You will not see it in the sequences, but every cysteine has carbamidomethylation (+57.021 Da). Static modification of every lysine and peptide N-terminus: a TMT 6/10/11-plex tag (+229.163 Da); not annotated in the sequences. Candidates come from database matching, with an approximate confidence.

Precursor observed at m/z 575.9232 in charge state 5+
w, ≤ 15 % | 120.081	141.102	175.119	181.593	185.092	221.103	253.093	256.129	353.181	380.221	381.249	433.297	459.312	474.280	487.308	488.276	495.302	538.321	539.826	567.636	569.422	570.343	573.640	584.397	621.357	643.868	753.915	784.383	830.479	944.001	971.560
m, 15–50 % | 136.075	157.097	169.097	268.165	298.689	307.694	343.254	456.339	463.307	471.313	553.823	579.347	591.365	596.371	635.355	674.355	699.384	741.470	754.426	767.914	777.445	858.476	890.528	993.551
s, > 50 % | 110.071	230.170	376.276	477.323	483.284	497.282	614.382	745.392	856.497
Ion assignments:
y(1) +K	376.276
y(2) +T	477.323
y(3) +H	614.382
y(3)++	307.694
y(4) +Y	777.445
y(5) +L	890.528
y(6)++ +V	495.302
y(8)++ +PA	579.347
b(1) +L	343.254
b(2) +L	456.339
b(3) +L	569.422
b(5) +GD	741.470
b(6) +D	856.497
b(7) +H	993.551
b(7)++	497.282
b(8)++ +L	553.823
b(9)++ +Y	635.355
b(10)++ +Q	699.384
b(11)++ +H	767.914
b(13)+++ +PS	573.640
b(15)++ +PA	944.001
y(2)-H2O	459.312
y(3)-H2O	596.371
y(3)-H2O++	298.689
y(4)-H2O++	380.221
y(8)-H2O++	570.343
b(7)-H2O++	488.276
PA-CO internal	141.102
PS-CO internal	157.097
PA internal	169.097
PS internal	185.092
DH internal	253.093
SPA internal	256.129
PAV internal	268.165
PSPA internal	353.181
PAVL internal	381.249
imm H	110.071
imm Y	136.075
intact tag	230.170
Peptide call: LLLGDDHLYQHPSPAVLYHTK, 99%
Modifications: only the fixed ones; Molecular formula: C128[13C]8H209N31[15N]2O35; Calculated monoisotopic mass: 2874.5798 Da; Precursor mass error: -0.1 ppm; Share of listed intensity explained: 71%; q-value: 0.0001

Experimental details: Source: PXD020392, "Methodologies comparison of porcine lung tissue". Source organism: Sus scrofa domesticus. Recorded for this sample: material: lung tissue; tmt mix: control and hydrogen sulfide inhalation lung samples; fraction: fraction 4. The proteins were cleaved with trypsin. Instrument used: Orbitrap Fusion Lumos. Fragmentation used: HCD.